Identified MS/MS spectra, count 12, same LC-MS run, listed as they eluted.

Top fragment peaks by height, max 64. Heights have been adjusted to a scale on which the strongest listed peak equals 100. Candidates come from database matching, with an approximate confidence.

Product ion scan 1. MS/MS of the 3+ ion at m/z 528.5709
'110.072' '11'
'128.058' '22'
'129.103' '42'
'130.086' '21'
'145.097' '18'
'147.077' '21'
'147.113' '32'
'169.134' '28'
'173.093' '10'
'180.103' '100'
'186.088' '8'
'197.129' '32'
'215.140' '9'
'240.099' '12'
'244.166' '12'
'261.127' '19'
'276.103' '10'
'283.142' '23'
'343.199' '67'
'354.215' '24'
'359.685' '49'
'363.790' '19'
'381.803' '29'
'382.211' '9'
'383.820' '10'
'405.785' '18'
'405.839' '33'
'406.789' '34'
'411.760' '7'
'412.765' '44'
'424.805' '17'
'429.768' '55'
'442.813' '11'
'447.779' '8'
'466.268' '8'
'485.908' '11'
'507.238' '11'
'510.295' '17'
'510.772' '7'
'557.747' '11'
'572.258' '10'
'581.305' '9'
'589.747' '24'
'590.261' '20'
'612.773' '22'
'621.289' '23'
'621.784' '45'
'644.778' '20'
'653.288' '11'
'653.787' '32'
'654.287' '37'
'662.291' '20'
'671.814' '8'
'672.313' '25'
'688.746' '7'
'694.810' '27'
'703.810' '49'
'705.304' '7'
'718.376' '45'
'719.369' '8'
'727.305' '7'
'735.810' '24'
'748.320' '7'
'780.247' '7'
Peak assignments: y1+ +K (147.113), y4+ +RYD (581.305), y5++ +H (359.685), y10++ (662.291), y11++ +M[+15.9949] (735.810), b2+ +IM[+15.9949] (261.127), y1-H2O+ (129.103), y1-NH3+ (130.086), y9-NH3++ (589.747), y10-H2O++ (653.288), y11-CH4SO++ (703.810), b2-CH4SO+ (197.129), prec-CH4SO+++ (507.238), int(DHRY) (572.258), immonium H (110.072)
Putative peptide: IM[+15.9949]QQM[+15.9949]SDHRYDK
Conf.: probable

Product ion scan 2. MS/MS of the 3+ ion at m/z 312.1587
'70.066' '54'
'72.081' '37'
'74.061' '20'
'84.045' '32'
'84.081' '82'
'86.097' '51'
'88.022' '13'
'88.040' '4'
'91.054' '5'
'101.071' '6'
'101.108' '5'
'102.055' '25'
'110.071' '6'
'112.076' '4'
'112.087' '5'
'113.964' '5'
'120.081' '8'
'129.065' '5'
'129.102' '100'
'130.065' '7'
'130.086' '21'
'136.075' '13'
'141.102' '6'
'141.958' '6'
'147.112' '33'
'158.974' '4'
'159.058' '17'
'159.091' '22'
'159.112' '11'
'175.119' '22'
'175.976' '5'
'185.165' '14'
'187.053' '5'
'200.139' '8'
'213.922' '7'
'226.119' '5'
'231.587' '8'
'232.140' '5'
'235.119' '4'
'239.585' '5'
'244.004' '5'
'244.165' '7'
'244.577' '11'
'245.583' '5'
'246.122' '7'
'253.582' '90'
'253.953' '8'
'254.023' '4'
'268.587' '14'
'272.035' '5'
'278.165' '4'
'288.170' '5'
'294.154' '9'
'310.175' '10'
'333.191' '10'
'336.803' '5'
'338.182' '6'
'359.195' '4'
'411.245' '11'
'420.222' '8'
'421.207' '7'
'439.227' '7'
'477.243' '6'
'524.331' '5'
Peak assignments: y1+ +K (147.112), y1++ (74.061), y2+ +W (333.191), y3+ +S (420.222), y4+ +G (477.243), b2+ +AK (200.139), y1-H2O+ (129.102), y1-NH3+ (130.086), immonium E-H2O (84.045), immonium K-NH3 (84.081), immonium K (101.108), immonium E (102.055), immonium W (159.091)
Putative peptide: AKEEGSWK
Conf.: probable

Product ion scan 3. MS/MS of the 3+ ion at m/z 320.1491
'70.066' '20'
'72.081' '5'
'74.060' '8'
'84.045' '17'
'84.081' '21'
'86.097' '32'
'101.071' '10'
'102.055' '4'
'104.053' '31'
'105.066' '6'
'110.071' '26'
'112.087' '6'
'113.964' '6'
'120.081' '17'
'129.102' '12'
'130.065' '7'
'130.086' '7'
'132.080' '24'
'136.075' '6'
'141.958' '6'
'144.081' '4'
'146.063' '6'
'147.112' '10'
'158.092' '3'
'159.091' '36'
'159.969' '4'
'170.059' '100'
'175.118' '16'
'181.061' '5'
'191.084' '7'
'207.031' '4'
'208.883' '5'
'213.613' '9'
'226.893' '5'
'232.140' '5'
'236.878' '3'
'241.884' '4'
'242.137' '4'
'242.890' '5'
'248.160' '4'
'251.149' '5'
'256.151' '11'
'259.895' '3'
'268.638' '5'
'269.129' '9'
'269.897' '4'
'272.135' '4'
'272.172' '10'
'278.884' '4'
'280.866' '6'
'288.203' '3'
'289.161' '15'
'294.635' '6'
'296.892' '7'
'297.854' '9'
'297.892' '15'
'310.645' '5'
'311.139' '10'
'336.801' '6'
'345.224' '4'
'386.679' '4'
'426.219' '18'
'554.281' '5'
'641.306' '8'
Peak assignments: y1+ +R (175.118), y2+ +N (289.161), y3+ +H (426.219), y3++ (213.613), y4+ +Q (554.281), y5+ +S (641.306), y6++ +M (386.679), y1-NH3+ (158.092), y2-NH3+ (272.135), y4-NH3++ (269.129), immonium Q-NH3 (84.045), immonium Q (101.071), immonium M (104.053), immonium H (110.071), immonium R-NH3 (112.087), immonium W (159.091)
Putative peptide: WMSQHNR
Conf.: confident

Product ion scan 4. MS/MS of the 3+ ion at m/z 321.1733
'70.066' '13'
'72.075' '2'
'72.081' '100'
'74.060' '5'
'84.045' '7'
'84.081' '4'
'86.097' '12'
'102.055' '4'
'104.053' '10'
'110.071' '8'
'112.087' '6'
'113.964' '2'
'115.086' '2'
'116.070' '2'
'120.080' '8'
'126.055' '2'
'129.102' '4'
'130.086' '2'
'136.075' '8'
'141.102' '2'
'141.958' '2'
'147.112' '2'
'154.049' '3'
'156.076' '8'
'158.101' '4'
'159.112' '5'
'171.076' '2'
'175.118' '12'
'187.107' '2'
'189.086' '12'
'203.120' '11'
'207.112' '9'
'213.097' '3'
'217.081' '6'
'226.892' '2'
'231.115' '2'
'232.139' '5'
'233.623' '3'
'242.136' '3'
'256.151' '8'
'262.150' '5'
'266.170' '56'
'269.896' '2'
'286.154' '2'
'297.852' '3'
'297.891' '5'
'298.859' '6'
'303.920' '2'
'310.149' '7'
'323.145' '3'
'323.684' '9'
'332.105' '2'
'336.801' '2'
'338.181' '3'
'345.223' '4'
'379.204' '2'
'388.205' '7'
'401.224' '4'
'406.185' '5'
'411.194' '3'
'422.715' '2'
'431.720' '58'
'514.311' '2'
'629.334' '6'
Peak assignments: y1+ +R (175.118), y2+ +S (262.150), y4++ +LR (266.170), y5++ +D (323.684), y6++ +E (388.205), y7++ +S (431.720), b2+ +VS (187.107), y3-NH3+ (401.224), y4-NH3+ (514.311), y5-NH3+ (629.334), y7-H2O++ (422.715), a2+ (159.112), int(SE-CO) (189.086), int(SE) (217.081), int(SED) (332.105), immonium V (72.081), immonium E-H2O (84.045), immonium L/I (86.097), immonium E (102.055), immonium R-NH3 (112.087)
Putative peptide: VSEDLRSR
Conf.: confident

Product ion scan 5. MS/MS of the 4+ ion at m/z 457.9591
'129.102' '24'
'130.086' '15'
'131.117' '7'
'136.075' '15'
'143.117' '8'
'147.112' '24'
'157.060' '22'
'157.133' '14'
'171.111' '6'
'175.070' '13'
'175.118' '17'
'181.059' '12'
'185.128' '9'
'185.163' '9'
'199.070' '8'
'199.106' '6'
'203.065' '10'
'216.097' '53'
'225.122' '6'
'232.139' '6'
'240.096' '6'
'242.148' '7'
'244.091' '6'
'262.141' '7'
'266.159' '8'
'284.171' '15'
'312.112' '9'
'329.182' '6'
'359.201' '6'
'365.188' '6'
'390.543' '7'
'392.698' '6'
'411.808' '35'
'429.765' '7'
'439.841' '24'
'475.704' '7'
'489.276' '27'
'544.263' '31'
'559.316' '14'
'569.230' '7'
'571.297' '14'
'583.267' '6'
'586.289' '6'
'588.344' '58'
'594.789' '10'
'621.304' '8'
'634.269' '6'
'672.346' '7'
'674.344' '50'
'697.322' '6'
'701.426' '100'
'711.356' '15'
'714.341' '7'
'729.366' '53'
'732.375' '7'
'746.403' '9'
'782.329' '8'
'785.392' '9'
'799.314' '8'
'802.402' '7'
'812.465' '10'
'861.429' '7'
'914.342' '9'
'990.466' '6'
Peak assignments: y1+ +K (147.112), y2+ +H (284.171), y4+ +LC[+71.0371] (571.297), y5+ +T (672.346), y6+ +G (729.366), y6++ (365.188), b2+ +SD (203.065), y1-H2O+ (129.102), y1-NH3+ (130.086), y2-H2O+ (266.159), y6-H2O+ (711.356), y11-H2O++ (621.304), a2+ (175.070)
Putative peptide: SDTEHSTNEVGTLC[+71.0371]HK
Conf.: probable

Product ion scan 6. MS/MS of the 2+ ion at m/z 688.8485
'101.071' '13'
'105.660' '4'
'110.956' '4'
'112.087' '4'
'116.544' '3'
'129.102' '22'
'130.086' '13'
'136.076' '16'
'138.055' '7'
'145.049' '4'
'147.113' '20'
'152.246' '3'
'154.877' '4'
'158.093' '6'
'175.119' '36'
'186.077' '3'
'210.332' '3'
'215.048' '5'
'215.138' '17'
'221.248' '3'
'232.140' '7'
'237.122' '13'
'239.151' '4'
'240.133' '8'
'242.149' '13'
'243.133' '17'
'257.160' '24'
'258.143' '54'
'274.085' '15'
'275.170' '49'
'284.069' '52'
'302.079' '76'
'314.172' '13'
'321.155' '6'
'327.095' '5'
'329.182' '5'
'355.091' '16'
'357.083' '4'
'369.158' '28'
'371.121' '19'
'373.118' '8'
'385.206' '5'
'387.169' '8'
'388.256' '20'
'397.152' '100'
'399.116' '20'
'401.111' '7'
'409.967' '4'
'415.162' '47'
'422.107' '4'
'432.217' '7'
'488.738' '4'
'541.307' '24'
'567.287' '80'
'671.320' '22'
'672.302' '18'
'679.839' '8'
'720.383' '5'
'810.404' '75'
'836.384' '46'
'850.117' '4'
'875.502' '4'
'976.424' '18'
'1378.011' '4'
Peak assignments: y1+ +R (175.119), y5+ (567.287), y8+ +PGD (836.384), b2+ +LE (243.133), b3+ +A (314.172), b4+ +A (385.206), b5+ +R (541.307), b8+ +PGD (810.404), y1-NH3+ (158.093), y2-NH3+ (321.155), b9-H2O++ (432.217), a2+ (215.138), prec-H2O++ (679.839), immonium R-NH3 (112.087), immonium Y (136.076)
Putative peptide: LEAARPGDAGTYR
Conf.: confident

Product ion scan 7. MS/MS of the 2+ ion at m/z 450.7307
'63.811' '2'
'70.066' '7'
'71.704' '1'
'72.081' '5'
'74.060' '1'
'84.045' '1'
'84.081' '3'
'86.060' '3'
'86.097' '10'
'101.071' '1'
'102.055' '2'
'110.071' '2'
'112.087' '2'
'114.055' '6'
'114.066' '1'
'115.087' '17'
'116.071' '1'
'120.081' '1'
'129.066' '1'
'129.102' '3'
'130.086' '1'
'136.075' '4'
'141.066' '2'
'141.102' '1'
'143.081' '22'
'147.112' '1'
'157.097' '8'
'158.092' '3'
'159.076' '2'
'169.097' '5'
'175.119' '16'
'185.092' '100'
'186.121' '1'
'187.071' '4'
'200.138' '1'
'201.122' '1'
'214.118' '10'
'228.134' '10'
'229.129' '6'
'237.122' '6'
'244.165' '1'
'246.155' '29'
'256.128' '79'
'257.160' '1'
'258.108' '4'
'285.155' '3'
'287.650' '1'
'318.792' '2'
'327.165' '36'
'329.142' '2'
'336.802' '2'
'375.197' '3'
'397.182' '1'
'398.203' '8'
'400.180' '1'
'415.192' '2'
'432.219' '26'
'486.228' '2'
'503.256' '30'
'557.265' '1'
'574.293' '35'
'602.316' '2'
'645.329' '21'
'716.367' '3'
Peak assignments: y1+ +R (175.119), y2+ +A (246.155), y3+ +E (375.197), y4+ +G (432.219), y5+ +A (503.256), y6+ +A (574.293), y6++ (287.650), y7+ +A (645.329), y8+ +A (716.367), b1+ +[+42.0106]-A (114.055), b2+ +A (185.092), b3+ +A (256.128), b4+ +A (327.165), b5+ +A (398.203), y1-NH3+ (158.092), y2-NH3+ (229.129), y4-NH3+ (415.192), y5-NH3+ (486.228), y6-NH3+ (557.265), a1+ (86.060), a2+ (157.097), a3+ (228.134), int(AG-CO) (101.071), int(AA-CO) (115.087), int(AG) (129.066), int(AA) (143.081), int(GE-CO) (159.076), int(GE) (187.071), int(AAA) (214.118), int(AGE) (258.108), int(AAAA) (285.155), int(AAGE) (329.142), immonium E-H2O (84.045), immonium E (102.055), immonium R-NH3 (112.087)
Putative peptide: [+42.0106]-AAAAAAGEAR
Conf.: confident

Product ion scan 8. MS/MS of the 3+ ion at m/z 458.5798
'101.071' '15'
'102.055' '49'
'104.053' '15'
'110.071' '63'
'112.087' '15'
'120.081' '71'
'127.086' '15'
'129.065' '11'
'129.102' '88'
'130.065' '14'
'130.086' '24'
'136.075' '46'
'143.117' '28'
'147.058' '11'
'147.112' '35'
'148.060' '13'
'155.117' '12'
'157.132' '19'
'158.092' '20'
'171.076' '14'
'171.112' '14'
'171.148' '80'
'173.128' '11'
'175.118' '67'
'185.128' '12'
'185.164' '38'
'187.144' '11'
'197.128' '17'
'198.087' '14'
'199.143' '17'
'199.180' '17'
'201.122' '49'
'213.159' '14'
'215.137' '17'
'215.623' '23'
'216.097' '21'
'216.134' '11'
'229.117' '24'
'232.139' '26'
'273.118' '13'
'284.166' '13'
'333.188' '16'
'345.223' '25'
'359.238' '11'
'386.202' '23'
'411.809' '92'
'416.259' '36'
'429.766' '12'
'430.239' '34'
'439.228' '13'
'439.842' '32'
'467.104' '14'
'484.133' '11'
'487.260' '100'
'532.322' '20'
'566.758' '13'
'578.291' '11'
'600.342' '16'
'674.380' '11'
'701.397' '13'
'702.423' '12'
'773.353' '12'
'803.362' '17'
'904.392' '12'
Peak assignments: y1+ +R (175.118), y3+ +AS (333.188), y4+ +P (430.239), y4++ (215.623), y5+ +G (487.260), y6+ +I (600.342), y7+ +T (701.397), b2+ +NT (216.097), b3+ +G (273.118), b4+ +I (386.202), y1-NH3+ (158.092), b2-H2O+ (198.087), immonium R-NH3 (112.087)
Putative peptide: NTGIIC[+71.0371]TIGPASR
Conf.: confident

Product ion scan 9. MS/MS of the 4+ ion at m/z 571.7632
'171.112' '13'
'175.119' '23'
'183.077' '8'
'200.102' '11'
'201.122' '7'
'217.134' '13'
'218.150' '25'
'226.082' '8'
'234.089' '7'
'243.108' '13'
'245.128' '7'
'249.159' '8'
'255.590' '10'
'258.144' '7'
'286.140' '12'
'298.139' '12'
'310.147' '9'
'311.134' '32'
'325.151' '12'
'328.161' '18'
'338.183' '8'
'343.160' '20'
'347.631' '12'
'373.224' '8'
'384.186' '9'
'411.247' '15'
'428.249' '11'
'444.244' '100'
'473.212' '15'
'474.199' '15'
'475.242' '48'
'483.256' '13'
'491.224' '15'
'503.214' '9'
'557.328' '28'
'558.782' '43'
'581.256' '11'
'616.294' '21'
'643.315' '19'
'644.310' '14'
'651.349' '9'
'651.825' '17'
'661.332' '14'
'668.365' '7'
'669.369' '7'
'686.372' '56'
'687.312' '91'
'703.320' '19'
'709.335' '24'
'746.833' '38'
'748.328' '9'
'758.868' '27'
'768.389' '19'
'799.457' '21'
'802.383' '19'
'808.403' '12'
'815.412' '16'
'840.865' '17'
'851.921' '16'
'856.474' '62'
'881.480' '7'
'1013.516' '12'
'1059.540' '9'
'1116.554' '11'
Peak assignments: y1+ +R (175.119), y2+ +Y (338.183), y3+ +H (475.242), y5+ +PD (687.312), y6+ +K (815.412), y8+ +PF (1059.540), y9+ +G (1116.554), y9++ (558.782), y10++ +D (616.294), y11++ +C[+71.0371] (703.320), y12++ +S (746.833), y14++ +GM (840.865), b2+ +QA (200.102), b3+ +Q (328.161), b4+ +Y (491.224), b6+ +LG (661.332), b2-NH3+ (183.077), b3-H2O+ (310.147), b3-NH3+ (311.134), b4-H2O+ (473.212), b4-NH3+ (474.199), b6-H2O+ (643.315), b6-NH3+ (644.310), int(LG) (171.112), int(PF-CO) (217.134), int(PF) (245.128), int(PFK) (373.224)
Putative peptide: QAQYLGMSC[+71.0371]DGPFKPDHYR
Conf.: confident

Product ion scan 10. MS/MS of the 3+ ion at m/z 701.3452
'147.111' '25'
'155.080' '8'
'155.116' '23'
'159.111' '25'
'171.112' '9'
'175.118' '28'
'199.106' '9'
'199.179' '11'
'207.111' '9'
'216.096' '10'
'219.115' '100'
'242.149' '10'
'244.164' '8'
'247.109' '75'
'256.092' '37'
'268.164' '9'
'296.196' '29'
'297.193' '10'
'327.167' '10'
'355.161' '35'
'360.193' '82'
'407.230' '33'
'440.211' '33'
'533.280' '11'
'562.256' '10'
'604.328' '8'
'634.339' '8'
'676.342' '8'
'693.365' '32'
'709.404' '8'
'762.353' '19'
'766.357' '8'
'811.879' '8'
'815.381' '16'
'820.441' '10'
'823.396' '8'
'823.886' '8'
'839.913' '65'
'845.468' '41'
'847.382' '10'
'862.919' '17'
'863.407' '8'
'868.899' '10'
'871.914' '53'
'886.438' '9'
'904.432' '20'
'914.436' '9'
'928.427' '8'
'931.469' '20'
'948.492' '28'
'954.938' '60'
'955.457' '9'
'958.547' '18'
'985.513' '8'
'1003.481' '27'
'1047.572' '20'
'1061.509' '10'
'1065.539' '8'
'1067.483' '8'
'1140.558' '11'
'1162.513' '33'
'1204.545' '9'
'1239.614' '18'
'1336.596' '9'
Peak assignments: y1+ +K (147.111), y3+ +PY (407.230), y8+ (1067.483), y9+ +H (1204.545), y12++ +IDV (766.357), y14++ +GG (823.396), y15++ +P (871.914), b2+ +M[+15.9949]V (247.109), b3+ +I (360.193), y10-CH4SO+ (1239.614), y15-CH4SO++ (839.913), y15-H2O++ (862.919), y15-NH3++ (863.407), b3-CH4SO+ (296.196), a2+ (219.115), int(IPG) (268.164), int(PGGID) (440.211)
Putative peptide: M[+15.9949]VIPGGIDVHTHFQM[+15.9949]PYK
Conf.: probable

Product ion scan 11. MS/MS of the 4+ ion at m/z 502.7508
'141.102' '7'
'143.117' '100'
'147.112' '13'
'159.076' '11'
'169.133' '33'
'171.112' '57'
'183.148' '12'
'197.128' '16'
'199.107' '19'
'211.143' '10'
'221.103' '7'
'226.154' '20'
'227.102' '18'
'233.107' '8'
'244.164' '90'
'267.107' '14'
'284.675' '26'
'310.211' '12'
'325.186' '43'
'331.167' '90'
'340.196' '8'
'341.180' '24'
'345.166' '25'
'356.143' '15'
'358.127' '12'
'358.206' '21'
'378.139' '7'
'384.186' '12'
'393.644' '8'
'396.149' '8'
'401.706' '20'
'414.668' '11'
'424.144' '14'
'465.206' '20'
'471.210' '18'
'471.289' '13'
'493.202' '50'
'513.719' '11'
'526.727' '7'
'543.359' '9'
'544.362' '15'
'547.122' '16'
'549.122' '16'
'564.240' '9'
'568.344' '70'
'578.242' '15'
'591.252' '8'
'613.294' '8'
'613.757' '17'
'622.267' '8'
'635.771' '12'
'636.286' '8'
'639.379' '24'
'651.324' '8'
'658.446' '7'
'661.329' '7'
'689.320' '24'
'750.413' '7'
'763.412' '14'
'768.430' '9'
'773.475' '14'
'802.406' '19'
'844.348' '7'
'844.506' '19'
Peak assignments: y1+ +K (147.112), y2+ +P (244.164), y3+ +N (358.206), b2+ +GI (171.112), y2-H2O+ (226.154), y3-H2O+ (340.196), y3-NH3+ (341.180), a2+ (143.117)
Putative peptide: GIIWGEDTLMEYLENPK
Conf.: probable

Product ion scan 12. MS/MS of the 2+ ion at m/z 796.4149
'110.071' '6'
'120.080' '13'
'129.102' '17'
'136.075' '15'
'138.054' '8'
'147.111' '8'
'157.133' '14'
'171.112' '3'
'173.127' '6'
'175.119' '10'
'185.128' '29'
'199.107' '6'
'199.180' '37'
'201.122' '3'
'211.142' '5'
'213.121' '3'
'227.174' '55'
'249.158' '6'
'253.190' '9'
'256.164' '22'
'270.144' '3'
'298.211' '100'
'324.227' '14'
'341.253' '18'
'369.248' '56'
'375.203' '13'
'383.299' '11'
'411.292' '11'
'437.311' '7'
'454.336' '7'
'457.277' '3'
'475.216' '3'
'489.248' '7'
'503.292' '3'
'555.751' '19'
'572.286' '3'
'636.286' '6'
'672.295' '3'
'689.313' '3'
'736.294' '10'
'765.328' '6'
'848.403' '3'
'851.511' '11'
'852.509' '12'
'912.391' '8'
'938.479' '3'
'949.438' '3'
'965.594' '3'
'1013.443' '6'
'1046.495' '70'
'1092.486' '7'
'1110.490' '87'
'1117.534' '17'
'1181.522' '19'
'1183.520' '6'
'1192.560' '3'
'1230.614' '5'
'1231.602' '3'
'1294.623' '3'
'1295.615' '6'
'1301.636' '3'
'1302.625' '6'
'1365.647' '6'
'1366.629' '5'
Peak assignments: y1+ +K (147.111), y3+ +PM (375.203), y4+ +N (489.248), y5+ +M[+15.9949] (636.286), y6+ +E (765.328), y7+ +F (912.391), y8+ +T (1013.443), y9+ +P (1110.490), y9++ (555.751), y10+ +A (1181.522), y11+ +L (1294.623), y12+ +A (1365.647), b2+ +IL (227.174), b3+ +A (298.211), b4+ +L (411.292), y1-H2O+ (129.102), y5-CH4SO+ (572.286), y8-CH4SO+ (949.438), y9-CH4SO+ (1046.495), y9-H2O+ (1092.486), y10-CH4SO+ (1117.534), y11-CH4SO+ (1230.614), a2+ (199.180), a4+ (383.299), int(LA-CO) (157.133), int(PT-CO) (171.112), int(LA) (185.128), int(PT) (199.107), int(ALA) (256.164), int(APT) (270.144), int(LALA) (369.248), int(PTFE) (475.216), int(PTFEM[+15.9949]N) (736.294), immonium F (120.080)
Putative peptide: ILALAPTFEM[+15.9949]NPMK
Conf.: confident

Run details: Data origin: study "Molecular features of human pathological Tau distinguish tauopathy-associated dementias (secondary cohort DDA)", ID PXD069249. Sample: Homo sapiens. Pathological Tau was isolated from post-mortem brain tissue of people with different tauopathies to find disease-specific molecular features. This subset compares progressive supranuclear palsy, corticobasal degeneration and Pick's disease in one brain region (Brodmann area 39). Sample conditions: material: brain tissue, Brodmann area 39; extract: sarkosyl-insoluble fraction; clinical group: corticobasal degeneration. enzyme=trypsin. Precursors were fragmented using HCD; instrument: Q Exactive HF.